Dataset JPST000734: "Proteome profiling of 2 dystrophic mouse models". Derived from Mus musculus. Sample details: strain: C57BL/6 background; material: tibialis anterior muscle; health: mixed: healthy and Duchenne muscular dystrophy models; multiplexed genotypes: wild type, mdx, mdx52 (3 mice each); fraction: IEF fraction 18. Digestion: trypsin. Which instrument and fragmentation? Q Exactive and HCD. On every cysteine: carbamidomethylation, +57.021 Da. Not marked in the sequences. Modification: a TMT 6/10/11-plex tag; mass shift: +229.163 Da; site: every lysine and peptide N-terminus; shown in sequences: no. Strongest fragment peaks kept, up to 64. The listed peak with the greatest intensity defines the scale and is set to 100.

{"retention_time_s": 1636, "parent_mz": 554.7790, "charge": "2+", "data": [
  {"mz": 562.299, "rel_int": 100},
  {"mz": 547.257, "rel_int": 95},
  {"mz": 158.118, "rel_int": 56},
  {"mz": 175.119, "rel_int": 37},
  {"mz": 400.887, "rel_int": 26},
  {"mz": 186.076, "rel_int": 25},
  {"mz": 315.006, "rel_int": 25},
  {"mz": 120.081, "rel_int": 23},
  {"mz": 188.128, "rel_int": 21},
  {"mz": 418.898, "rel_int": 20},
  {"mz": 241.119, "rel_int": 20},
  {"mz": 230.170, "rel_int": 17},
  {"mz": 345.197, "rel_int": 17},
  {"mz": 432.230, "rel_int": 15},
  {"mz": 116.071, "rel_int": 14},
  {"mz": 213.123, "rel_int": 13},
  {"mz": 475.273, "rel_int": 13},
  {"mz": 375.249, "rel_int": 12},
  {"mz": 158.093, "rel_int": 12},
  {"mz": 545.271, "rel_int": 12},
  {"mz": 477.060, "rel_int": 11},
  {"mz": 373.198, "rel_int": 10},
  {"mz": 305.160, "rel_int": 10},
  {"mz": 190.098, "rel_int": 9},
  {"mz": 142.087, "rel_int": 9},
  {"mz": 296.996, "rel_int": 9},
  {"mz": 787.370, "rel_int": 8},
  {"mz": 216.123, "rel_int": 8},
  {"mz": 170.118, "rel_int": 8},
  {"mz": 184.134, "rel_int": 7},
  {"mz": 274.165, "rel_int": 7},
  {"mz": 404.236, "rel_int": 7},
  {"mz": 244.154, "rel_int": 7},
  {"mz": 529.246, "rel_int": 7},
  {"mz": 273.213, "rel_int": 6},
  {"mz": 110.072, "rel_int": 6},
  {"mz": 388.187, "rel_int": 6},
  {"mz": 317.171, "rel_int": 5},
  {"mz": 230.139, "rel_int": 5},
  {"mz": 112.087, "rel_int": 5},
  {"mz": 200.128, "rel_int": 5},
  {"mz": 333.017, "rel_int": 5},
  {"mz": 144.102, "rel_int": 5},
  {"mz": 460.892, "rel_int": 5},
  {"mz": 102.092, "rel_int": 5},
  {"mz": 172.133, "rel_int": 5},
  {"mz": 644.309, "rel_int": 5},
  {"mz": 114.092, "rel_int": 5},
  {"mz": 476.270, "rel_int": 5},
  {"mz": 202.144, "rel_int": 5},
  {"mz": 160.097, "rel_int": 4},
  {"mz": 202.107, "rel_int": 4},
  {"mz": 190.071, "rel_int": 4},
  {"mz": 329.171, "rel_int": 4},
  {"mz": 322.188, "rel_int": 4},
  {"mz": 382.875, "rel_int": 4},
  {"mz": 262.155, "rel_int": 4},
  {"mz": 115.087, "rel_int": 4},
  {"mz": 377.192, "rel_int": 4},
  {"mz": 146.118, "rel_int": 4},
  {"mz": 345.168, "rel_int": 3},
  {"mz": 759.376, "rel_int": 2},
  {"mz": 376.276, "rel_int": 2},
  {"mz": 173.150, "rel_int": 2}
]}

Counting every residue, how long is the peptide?
Length: 7 residues.

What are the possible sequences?
DSDPE[Methyl]FR
Estimated confidence: 0.90

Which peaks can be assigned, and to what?
175.119 is y1; 322.188 is y2; 562.299 is y4; 345.197 is b1; 432.230 is b2; 547.257 is b3; 644.309 is b4; 787.370 is b5; 158.093 is y1-17; 305.160 is y2-17; 545.271 is y4-17; 529.246 is b3-18; 404.236 is a2; 759.376 is a5; 213.123 is internal PE[Methyl]-28; 241.119 is internal PE[Methyl]; 388.187 is internal PE[Methyl]F; 112.087 is imm. R-17; 120.081 is imm. F; 230.170 is whole tag